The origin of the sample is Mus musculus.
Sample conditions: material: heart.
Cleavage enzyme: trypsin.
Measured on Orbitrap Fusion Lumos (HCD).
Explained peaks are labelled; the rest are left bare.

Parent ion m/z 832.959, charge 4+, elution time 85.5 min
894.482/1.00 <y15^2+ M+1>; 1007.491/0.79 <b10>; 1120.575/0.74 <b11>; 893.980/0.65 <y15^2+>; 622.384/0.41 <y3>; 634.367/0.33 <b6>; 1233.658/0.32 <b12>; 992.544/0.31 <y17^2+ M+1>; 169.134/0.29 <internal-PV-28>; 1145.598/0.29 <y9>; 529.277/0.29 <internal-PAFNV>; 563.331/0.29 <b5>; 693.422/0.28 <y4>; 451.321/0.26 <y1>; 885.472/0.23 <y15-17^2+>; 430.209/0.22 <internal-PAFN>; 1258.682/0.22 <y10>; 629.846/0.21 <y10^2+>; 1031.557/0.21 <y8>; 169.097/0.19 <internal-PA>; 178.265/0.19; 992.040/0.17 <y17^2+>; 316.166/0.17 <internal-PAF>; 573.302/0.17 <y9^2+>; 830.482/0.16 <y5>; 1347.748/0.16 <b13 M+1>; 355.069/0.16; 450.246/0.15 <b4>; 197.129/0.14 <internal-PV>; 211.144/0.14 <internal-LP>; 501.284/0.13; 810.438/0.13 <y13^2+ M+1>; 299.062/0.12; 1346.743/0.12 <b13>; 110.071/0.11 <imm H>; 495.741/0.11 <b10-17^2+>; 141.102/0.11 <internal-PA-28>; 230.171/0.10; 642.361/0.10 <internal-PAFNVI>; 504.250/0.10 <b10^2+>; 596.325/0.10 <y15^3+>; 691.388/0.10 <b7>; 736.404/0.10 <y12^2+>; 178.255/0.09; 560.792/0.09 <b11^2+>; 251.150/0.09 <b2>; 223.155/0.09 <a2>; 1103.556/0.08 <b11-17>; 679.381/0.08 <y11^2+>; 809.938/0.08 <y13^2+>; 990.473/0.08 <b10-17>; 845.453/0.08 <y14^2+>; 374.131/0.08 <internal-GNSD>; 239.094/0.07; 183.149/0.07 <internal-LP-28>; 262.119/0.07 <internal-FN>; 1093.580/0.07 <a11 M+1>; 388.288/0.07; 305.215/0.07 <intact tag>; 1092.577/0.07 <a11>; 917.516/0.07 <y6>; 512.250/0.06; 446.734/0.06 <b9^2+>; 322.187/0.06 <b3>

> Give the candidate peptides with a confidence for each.
HIAQLAGNSDLILPVPAFNVINGGSHAGNK[TMTpro]
Conf.: 99%
Close rivals: none found